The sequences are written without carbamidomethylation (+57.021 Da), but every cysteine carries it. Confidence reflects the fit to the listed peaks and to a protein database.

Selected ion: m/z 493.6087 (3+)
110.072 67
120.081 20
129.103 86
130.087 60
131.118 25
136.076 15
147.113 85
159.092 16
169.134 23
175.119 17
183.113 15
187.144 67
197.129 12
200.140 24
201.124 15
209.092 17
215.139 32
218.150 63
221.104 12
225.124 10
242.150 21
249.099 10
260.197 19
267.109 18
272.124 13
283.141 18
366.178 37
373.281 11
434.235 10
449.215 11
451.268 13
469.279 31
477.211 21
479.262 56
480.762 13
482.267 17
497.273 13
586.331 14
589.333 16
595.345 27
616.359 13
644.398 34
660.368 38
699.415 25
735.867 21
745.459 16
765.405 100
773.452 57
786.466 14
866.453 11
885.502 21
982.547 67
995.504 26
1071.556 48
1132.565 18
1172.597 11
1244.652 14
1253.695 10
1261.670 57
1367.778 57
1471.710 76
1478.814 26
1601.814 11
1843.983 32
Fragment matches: 129.10 y(1)-H2O+ | 130.09 y(1)-NH3+ | 147.11 y(1)+ | 159.09 W immonium | 200.14 y(2)-H2O+ | 201.12 y(2)-NH3+ | 209.09 b(2)-NH3+ | 218.15 y(2)+ | 283.14 b(3)+ | 366.18 b(4)-H2O+ | 469.28 a(5)+ | 479.26 b(5)-H2O+ | 497.27 b(5)+ | 586.33 y(5)+ | 699.42 y(6)+ | 765.41 int PWLRPD | 885.50 y(7)+ | 982.55 y(8)+ | 1244.65 b(11)-NH3+ | 1253.70 y(11)+ | 1261.67 b(11)+ | 1478.81 parent+
Putative peptide: KN[Ammonia-loss]GTLPWLRPDAK
How sure: more likely than not, 75%
Neutral mass: 1477.804 Da

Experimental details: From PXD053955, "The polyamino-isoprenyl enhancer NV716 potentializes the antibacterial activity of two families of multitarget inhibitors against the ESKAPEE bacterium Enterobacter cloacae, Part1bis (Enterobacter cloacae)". The biological source of the sample is Enterobacter cloacae. Sample conditions: strain: ATCC 23355; material: cell lysate; extract: streptavidin enrichment of click-labelled proteins. enzyme=trypsin. Which instrument? Q Exactive Plus. Processing: isotope clusters collapsed and converted to charge 1; other peaks left as measured.